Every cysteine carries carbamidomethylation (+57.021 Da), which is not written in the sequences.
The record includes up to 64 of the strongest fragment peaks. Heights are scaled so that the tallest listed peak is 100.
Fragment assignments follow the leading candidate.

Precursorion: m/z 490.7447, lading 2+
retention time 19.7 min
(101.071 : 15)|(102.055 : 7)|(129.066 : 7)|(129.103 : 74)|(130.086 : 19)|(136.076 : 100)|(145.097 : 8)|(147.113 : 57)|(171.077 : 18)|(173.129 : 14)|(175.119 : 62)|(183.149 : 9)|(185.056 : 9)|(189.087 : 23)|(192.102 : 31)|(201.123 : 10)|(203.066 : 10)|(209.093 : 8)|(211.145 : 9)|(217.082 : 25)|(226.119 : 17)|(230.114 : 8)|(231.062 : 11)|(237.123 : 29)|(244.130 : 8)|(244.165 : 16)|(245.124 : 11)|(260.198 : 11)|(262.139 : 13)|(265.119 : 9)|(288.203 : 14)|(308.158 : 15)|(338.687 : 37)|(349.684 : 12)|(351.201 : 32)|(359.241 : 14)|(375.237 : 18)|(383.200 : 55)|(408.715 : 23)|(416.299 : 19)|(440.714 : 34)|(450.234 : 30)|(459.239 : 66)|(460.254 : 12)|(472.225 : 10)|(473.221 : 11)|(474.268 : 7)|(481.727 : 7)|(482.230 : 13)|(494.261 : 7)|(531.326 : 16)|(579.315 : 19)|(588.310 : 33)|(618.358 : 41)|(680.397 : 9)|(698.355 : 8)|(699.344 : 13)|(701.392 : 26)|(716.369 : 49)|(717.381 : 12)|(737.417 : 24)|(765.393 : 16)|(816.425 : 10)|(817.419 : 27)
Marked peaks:
| m/z | ion |
|---|---|
| 136.08 | Y immonium |
| 175.12 | y1 |
| 716.37 | y6 |
| 588.31 | y5 |
| 237.12 | a2 |
| 817.42 | y7 |
| 101.07 | Q immonium |
| 359.24 | y3 |
| 288.20 | y2 |
| 482.23 | p-NH3^2 |
| 699.34 | y6-NH3 |
| 349.68 | y6-H2O^2 |
| 265.12 | b2 |
| 698.36 | y6-H2O |
| 474.27 | y4 |
Peptide call: YTQNDAIR - 0.99
Mods: none
Share of listed intensity explained: 29%
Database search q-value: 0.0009
Protein match: Delta(24)-sterol reductase (AXG93_2423s1230, A0A176VNP9)
Protein positions: 383-390

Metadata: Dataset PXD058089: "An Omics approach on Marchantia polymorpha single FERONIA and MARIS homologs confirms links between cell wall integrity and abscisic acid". The sample comes from Marchantia polymorpha. The sample: run type: fraction series; material: thallus with rhizoids; pooled conditions: Tak-1, Tak-2, Mpfer-1, Mpmri-1; extract: strong cation exchange fractionation; fraction: SCX fraction 5. Protease for the digest: trypsin. These are HCD spectra acquired on Q Exactive Plus.